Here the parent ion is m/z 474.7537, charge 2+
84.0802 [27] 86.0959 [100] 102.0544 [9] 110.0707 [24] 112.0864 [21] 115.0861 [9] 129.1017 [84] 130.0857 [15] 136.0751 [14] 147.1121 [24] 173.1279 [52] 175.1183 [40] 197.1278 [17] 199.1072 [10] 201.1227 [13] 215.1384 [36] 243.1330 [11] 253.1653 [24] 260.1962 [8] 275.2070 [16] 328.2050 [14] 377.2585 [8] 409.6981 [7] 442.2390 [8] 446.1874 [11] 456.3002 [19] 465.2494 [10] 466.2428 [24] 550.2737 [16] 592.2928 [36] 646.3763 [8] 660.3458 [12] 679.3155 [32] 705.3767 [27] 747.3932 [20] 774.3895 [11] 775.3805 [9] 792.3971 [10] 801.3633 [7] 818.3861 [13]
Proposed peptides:
  LREFNNR: 99%
Modifications: none
Calculated monoisotopic mass: 947.4937 Da
Precursor error: -0.9 ppm
Bond coverage: 4 of 6
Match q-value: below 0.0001
Matched peaks:
86.0959 → imm. L/I
102.0544 → imm. E
112.0864 → imm. R-NH3
175.1183 → y1
253.1653 → b2-NH3
409.6981 → y6-NH3 2+
466.2428 → p-NH3 2+
550.2737 → y4
660.3458 → b5
679.3155 → y5
774.3895 → b6
818.3861 → y6-NH3

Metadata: Material from Prevotella intermedia ATCC 25611 = DSM 20706 was analysed. Recorded for this sample: strain: ATCC 25611; medium: brain-heart infusion and tryptic soy broth with hemin, vitamin K and cysteine; time: 24 h growth. The proteins were cleaved with trypsin. Instrument = Orbitrap Fusion Lumos.